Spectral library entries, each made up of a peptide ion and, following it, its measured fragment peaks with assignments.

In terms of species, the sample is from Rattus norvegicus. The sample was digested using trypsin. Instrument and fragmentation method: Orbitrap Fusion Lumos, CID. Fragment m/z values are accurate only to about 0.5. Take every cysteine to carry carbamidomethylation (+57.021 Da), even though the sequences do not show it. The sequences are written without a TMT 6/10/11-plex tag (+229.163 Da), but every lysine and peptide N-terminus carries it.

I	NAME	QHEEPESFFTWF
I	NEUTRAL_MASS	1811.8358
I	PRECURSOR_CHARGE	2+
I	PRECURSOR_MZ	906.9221
No. | m/z | Intensität | Zuordnung
1 | 352.3 | 47 | y2
2 | 490.3 | 47 | 
3 | 533.6 | 76 | 
4 | 593.3 | 71 | 
5 | 598.3 | 214 | b8-H2O²⁺
6 | 607.4 | 65 | 
7 | 624.2 | 62 | b3
8 | 666.7 | 88 | 
9 | 680.8 | 245 | b9²⁺
10 | 708.6 | 45 | 
11 | 709.4 | 108 | 
12 | 711.8 | 46 | 
13 | 713.4 | 51 | 
14 | 722.4 | 999 | b10-H2O²⁺
15 | 723.3 | 43 | 
16 | 731.4 | 477 | b10²⁺
17 | 753.4 | 315 | b4
18 | 762.3 | 56 | 
19 | 788.2 | 57 | 
20 | 793.4 | 319 | 
21 | 801.4 | 175 | 
22 | 802.4 | 72 | 
23 | 803.4 | 61 | 
24 | 810.4 | 156 | 
25 | 815.4 | 366 | b11-H2O²⁺
26 | 816.4 | 90 | 
27 | 824.4 | 257 | b11²⁺
28 | 825.1 | 68 | 
29 | 833.7 | 99 | 
30 | 835.3 | 48 | 
31 | 836.4 | 43 | 
32 | 838.3 | 48 | 
33 | 854.3 | 48 | 
34 | 858.4 | 84 | 
35 | 861.8 | 76 | 
36 | 869.0 | 96 | 
37 | 877.5 | 46 | 
38 | 879.7 | 105 | 
39 | 883.6 | 58 | 
40 | 885.5 | 136 | 
41 | 889.0 | 87 | 
42 | 892.0 | 48 | 
43 | 893.0 | 62 | 
44 | 895.1 | 71 | 
45 | 898.0 | 156 | parent-H2O²⁺
46 | 948.9 | 46 | 
47 | 950.1 | 74 | 
48 | 956.2 | 45 | 
49 | 958.4 | 44 | 
50 | 976.4 | 67 | 
51 | 979.5 | 101 | b6
52 | 982.4 | 48 | 
53 | 990.7 | 44 | 
54 | 996.7 | 53 | 
55 | 1048.8 | 48 | 
56 | 1060.5 | 172 | y8
57 | 1066.5 | 45 | b7
58 | 1078.7 | 78 | 
59 | 1126.0 | 68 | 
60 | 1153.6 | 48 | 
61 | 1195.7 | 64 | b8-H2O
62 | 1213.6 | 89 | b8
63 | 1360.7 | 254 | b9
64 | 1461.7 | 52 | b10
END
Confidence: confident

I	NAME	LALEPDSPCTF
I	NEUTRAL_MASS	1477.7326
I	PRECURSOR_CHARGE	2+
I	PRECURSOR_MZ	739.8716
No. | m/z | Intensität | Zuordnung
1 | 267.1 | 42 | y2
2 | 343.3 | 35 | b1
3 | 359.1 | 44 | 
4 | 376.3 | 35 | 
5 | 442.3 | 39 | 
6 | 506.2 | 49 | y4-H2O
7 | 524.2 | 459 | y4
8 | 527.3 | 199 | b3
9 | 554.1 | 33 | 
10 | 557.1 | 41 | 
11 | 572.4 | 34 | 
12 | 590.6 | 50 | 
13 | 602.8 | 53 | 
14 | 606.8 | 52 | 
15 | 611.2 | 79 | y5
16 | 611.8 | 431 | 
17 | 613.2 | 42 | 
18 | 613.9 | 39 | 
19 | 631.9 | 31 | 
20 | 634.4 | 33 | 
21 | 643.3 | 91 | 
22 | 645.9 | 37 | 
23 | 648.3 | 101 | 
24 | 649.1 | 106 | 
25 | 654.6 | 124 | 
26 | 655.5 | 42 | 
27 | 656.4 | 999 | b4
28 | 657.3 | 418 | b4 iso1
29 | 658.2 | 61 | 
30 | 674.3 | 38 | 
31 | 676.3 | 32 | 
32 | 679.4 | 41 | 
33 | 681.5 | 33 | 
34 | 685.4 | 522 | 
35 | 686.4 | 43 | 
36 | 690.5 | 43 | 
37 | 695.3 | 73 | 
38 | 696.3 | 44 | 
39 | 697.2 | 42 | 
40 | 698.4 | 32 | 
41 | 704.3 | 494 | 
42 | 707.7 | 70 | 
43 | 708.7 | 32 | 
44 | 712.9 | 35 | 
45 | 716.8 | 136 | 
46 | 717.9 | 39 | 
47 | 720.4 | 62 | 
48 | 721.9 | 330 | 
49 | 722.9 | 34 | 
50 | 725.7 | 68 | 
51 | 730.9 | 796 | parent-H2O²⁺
52 | 805.3 | 37 | y7-H2O
53 | 821.6 | 36 | 
54 | 823.3 | 850 | y7
55 | 824.3 | 79 | y7 iso1
56 | 868.5 | 128 | b6
57 | 906.5 | 68 | 
58 | 907.5 | 88 | 
59 | 921.4 | 51 | 
60 | 937.4 | 33 | b7-H2O
61 | 952.4 | 165 | y8
62 | 955.5 | 751 | b7
63 | 1136.6 | 58 | y10
64 | 1212.6 | 138 | b9
END
Confidence: confident

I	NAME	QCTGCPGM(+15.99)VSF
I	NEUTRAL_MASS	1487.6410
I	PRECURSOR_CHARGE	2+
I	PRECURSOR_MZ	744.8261
No. | m/z | Intensität | Zuordnung
1 | 352.1 | 49 | y3
2 | 358.2 | 59 | b1
3 | 401.2 | 43 | 
4 | 415.3 | 53 | 
5 | 470.2 | 56 | 
6 | 473.2 | 52 | 
7 | 514.2 | 173 | 
8 | 569.2 | 370 | 
9 | 593.1 | 47 | 
10 | 604.7 | 115 | 
11 | 613.4 | 167 | 
12 | 618.8 | 603 | 
13 | 624.8 | 67 | 
14 | 628.9 | 42 | 
15 | 631.4 | 43 | 
16 | 634.4 | 89 | 
17 | 643.2 | 39 | 
18 | 648.1 | 46 | 
19 | 653.3 | 999 | y6
20 | 654.4 | 41 | y6 iso1
21 | 661.6 | 42 | 
22 | 662.3 | 433 | 
23 | 668.0 | 74 | 
24 | 670.3 | 64 | 
25 | 674.4 | 51 | 
26 | 675.2 | 56 | 
27 | 676.7 | 110 | 
28 | 677.4 | 353 | 
29 | 690.3 | 85 | 
30 | 694.9 | 44 | 
31 | 701.0 | 333 | 
32 | 707.2 | 39 | 
33 | 710.0 | 55 | 
34 | 712.1 | 43 | 
35 | 712.7 | 119 | 
36 | 713.7 | 259 | 
37 | 717.2 | 46 | 
38 | 718.4 | 151 | 
39 | 721.7 | 39 | 
40 | 723.2 | 112 | 
41 | 726.6 | 86 | 
42 | 727.4 | 115 | 
43 | 728.4 | 56 | 
44 | 733.7 | 39 | 
45 | 735.8 | 341 | parent-H2O²⁺
46 | 738.7 | 39 | 
47 | 784.3 | 55 | 
48 | 800.0 | 50 | 
49 | 800.9 | 120 | 
50 | 813.3 | 40 | y7
51 | 822.4 | 50 | 
52 | 835.3 | 69 | 
53 | 836.3 | 999 | b5
54 | 837.4 | 61 | b5 iso1
55 | 868.5 | 37 | 
56 | 882.4 | 155 | 
57 | 883.5 | 51 | 
58 | 916.5 | 64 | 
59 | 917.4 | 53 | 
60 | 1037.7 | 49 | 
61 | 1131.3 | 52 | y10
62 | 1137.5 | 202 | b8
63 | 1236.5 | 167 | b9
64 | 1332.8 | 41 | 
END
Confidence: fairly confident
Competing matches: QCTGCP(+15.99)GMVSF [doubtful]

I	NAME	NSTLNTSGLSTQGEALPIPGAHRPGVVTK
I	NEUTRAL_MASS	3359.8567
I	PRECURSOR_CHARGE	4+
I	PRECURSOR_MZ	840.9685
No. | m/z | Intensität | Zuordnung
1 | 450.0 | 78 | 
2 | 493.7 | 55 | 
3 | 494.5 | 33 | 
4 | 520.2 | 38 | 
5 | 557.7 | 64 | 
6 | 559.3 | 50 | 
7 | 593.7 | 31 | 
8 | 602.8 | 28 | 
9 | 643.5 | 47 | 
10 | 644.4 | 47 | 
11 | 645.3 | 61 | b4
12 | 674.5 | 293 | y11²⁺
13 | 675.2 | 55 | 
14 | 708.5 | 46 | 
15 | 719.6 | 56 | 
16 | 730.8 | 64 | 
17 | 737.1 | 49 | 
18 | 746.1 | 94 | b13²⁺
19 | 749.1 | 57 | 
20 | 759.3 | 60 | b5
21 | 760.5 | 36 | b5 iso1
22 | 779.4 | 999 | y13²⁺
23 | 780.0 | 922 | 
24 | 781.5 | 41 | 
25 | 787.7 | 45 | 
26 | 792.9 | 49 | 
27 | 801.1 | 145 | 
28 | 801.8 | 31 | 
29 | 805.6 | 49 | 
30 | 809.2 | 43 | 
31 | 810.2 | 115 | b14²⁺
32 | 811.1 | 28 | 
33 | 813.8 | 32 | 
34 | 819.6 | 69 | 
35 | 821.2 | 28 | 
36 | 823.4 | 76 | 
37 | 827.7 | 56 | 
38 | 828.5 | 41 | 
39 | 829.5 | 33 | 
40 | 830.9 | 31 | 
41 | 836.0 | 34 | y14²⁺
42 | 846.2 | 37 | 
43 | 860.4 | 53 | b6
44 | 861.5 | 27 | b6 iso1
45 | 871.7 | 310 | y15²⁺
46 | 872.5 | 36 | 
47 | 893.9 | 51 | 
48 | 902.6 | 76 | b16²⁺
49 | 906.1 | 36 | 
50 | 914.2 | 29 | 
51 | 936.3 | 102 | y16²⁺
52 | 947.4 | 95 | b7
53 | 964.7 | 343 | y17²⁺
54 | 965.5 | 54 | 
55 | 1004.6 | 77 | b8
56 | 1029.0 | 81 | y18²⁺
57 | 1079.2 | 54 | y19²⁺
58 | 1080.1 | 30 | 
59 | 1117.6 | 213 | b9
60 | 1118.5 | 78 | b9 iso1
61 | 1122.9 | 37 | 
62 | 1204.7 | 75 | b10
63 | 1305.7 | 31 | b11
64 | 1803.8 | 31 | b16
END
Confidence: confident

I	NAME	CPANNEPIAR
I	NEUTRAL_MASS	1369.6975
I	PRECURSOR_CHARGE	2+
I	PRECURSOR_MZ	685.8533
No. | m/z | Intensität | Zuordnung
1 | 229.2 | 16 | 
2 | 230.3 | 72 | 
3 | 282.1 | 11 | 
4 | 299.2 | 16 | 
5 | 362.2 | 196 | a1
6 | 389.3 | 13 | 
7 | 390.2 | 418 | b1
8 | 393.6 | 25 | 
9 | 396.3 | 11 | 
10 | 438.2 | 13 | 
11 | 439.2 | 47 | y4-NH3
12 | 456.3 | 508 | y4
13 | 457.3 | 11 | y4 iso1
14 | 458.2 | 35 | 
15 | 487.3 | 10 | 
16 | 491.2 | 14 | 
17 | 498.2 | 21 | 
18 | 526.2 | 11 | 
19 | 530.3 | 15 | 
20 | 558.3 | 44 | b3
21 | 567.4 | 14 | 
22 | 585.3 | 15 | 
23 | 640.4 | 33 | 
24 | 644.3 | 11 | 
25 | 663.6 | 16 | 
26 | 664.8 | 31 | 
27 | 668.4 | 11 | 
28 | 672.3 | 51 | b4
29 | 673.4 | 15 | b4 iso1
30 | 677.2 | 303 | parent-H2O²⁺
31 | 699.4 | 39 | y6
32 | 786.4 | 68 | b5
33 | 796.4 | 13 | 
34 | 813.3 | 44 | y7
35 | 871.4 | 13 | 
36 | 884.4 | 29 | y8
37 | 887.4 | 77 | a6
38 | 897.4 | 13 | 
39 | 898.4 | 26 | b6-NH3
40 | 914.7 | 23 | 
41 | 915.4 | 699 | b6
42 | 916.4 | 23 | b6 iso1
43 | 963.5 | 11 | 
44 | 964.5 | 28 | y9-NH3
45 | 981.5 | 999 | y9
46 | 982.5 | 66 | y9 iso1
47 | 1124.4 | 11 | 
48 | 1125.6 | 65 | b8
49 | 1141.5 | 96 | 
50 | 1142.5 | 12 | 
51 | 1168.6 | 12 | 
52 | 1195.6 | 10 | 
53 | 1196.6 | 110 | b9
54 | 1197.5 | 10 | b9 iso1
55 | 1212.6 | 121 | 
56 | 1213.6 | 133 | 
57 | 1214.6 | 90 | 
58 | 1216.6 | 67 | 
END
Confidence: confident